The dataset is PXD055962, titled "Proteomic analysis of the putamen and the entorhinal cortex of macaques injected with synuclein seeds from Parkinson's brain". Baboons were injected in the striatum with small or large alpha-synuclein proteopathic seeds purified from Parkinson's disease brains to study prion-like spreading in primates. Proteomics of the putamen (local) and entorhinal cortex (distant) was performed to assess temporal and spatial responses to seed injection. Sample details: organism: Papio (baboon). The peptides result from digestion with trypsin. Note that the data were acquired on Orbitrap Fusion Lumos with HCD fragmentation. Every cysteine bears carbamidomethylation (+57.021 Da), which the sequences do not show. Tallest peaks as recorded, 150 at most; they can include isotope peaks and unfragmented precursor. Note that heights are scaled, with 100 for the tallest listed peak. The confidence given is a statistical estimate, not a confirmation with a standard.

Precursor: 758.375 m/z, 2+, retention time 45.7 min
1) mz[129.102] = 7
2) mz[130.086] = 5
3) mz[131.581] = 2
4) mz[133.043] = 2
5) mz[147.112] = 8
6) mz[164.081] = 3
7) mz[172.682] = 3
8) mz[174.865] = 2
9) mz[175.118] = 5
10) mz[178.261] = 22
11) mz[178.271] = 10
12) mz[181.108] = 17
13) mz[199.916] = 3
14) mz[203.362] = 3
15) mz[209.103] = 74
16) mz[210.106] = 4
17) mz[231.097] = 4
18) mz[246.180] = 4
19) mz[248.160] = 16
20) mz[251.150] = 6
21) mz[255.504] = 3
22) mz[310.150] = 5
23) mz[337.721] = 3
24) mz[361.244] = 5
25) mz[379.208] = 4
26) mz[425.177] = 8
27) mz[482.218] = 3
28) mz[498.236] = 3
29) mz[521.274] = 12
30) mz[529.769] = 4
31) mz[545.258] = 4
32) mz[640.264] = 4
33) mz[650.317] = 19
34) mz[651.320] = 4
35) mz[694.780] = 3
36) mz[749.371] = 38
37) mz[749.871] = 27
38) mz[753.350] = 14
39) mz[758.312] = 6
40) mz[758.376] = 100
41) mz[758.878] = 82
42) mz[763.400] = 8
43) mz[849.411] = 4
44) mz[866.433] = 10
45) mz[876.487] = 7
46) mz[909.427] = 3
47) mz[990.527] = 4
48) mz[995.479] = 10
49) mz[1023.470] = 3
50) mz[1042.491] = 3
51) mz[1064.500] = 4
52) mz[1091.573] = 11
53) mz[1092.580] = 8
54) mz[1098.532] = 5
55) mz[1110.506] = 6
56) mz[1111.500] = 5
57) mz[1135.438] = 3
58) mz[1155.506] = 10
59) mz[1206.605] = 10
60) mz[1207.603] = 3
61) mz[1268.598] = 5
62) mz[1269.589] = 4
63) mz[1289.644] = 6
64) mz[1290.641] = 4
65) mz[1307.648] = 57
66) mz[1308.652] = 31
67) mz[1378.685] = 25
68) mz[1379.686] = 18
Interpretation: HATDTNLIECLTK
ID confidence: 99%
Modified residues: only the fixed ones
Elemental formula: C63H106N18O23S
Calculated mass: 1514.7399 Da
Intensity explained: 83%
Backbone bonds with an ion: 12 of 12
Observed mass: 1514.735 Da
Annotated peaks:
  129.102 y1-H2O
  130.086 y1-NH3
  133.043 Imm-C(cam)
  147.112 y1
  181.108 a2
  209.103 b2
  210.106 b2 isotope
  248.160 y2
  310.150 b3
  361.244 y3
  425.177 b4
  521.274 y4
  640.264 b6
  650.317 y5
  651.320 y5 isotope
  749.371 parent-H2O++
  749.871 parent-H2O++ isotope
  753.350 b7
  758.376 parent++
  758.878 parent++ isotope
  763.400 y6
  849.411 b8-NH3
  866.433 b8
  876.487 y7
  990.527 y8
  995.479 b9
  1091.573 y9
  1092.580 y9 isotope
  1155.506 b10
  1206.605 y10
  1207.603 y10 isotope
  1268.598 b11
  1289.644 y11-H2O
  1290.641 y11-H2O isotope
  1307.648 y11
  1308.652 y11 isotope
  1378.685 y12
  1379.686 y12 isotope